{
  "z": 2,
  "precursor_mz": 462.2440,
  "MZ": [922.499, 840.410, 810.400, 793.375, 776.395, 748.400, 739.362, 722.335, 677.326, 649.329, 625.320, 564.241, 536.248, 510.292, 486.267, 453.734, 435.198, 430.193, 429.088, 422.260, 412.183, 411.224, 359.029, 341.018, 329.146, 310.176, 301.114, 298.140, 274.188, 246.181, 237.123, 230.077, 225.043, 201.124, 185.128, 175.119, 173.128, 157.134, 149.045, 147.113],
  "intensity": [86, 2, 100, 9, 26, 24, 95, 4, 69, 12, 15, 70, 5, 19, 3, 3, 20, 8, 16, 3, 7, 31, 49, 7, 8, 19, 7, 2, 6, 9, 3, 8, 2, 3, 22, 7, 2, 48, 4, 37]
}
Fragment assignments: 147.11 (y1 +K) | 310.18 (y2 +Y) | 411.22 (y3 +T) | 510.29 (y4 +V) | 625.32 (y5 +D) | 739.36 (y6 +N) | 810.40 (y7 +A) | 185.13 (b2 +LA) | 722.34 (y6-17) | 793.38 (y7-17) | 157.13 (a2) | 453.73 (precursor-17^2) | 173.13 (int. VT-28) | 201.12 (int. VT) | 230.08 (int. ND) | 301.11 (int. AND) | 329.15 (int. NDV) | 430.19 (int. NDVT)
Leading candidate: LANDVTYK
How sure: 99%
PTMs: none; Chemical formula: C41H66N10O14; Monoisotopic mass: 922.4760 Da; Intensity explained: 50%; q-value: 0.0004; Precursor neutral mass: 922.473 Da; Residues the ladder does not order: none

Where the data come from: This one is from Mus musculus. Sample conditions: material: RNA pull-down eluate from differentiated neuronal cell lysate; extract: desthiobiotinylated RNA affinity purification. Enzymatic digestion was performed using trypsin. The experiment used Q Exactive HF as its mass spectrometer. Processing: isotope clusters collapsed and converted to charge 1; other peaks left as measured.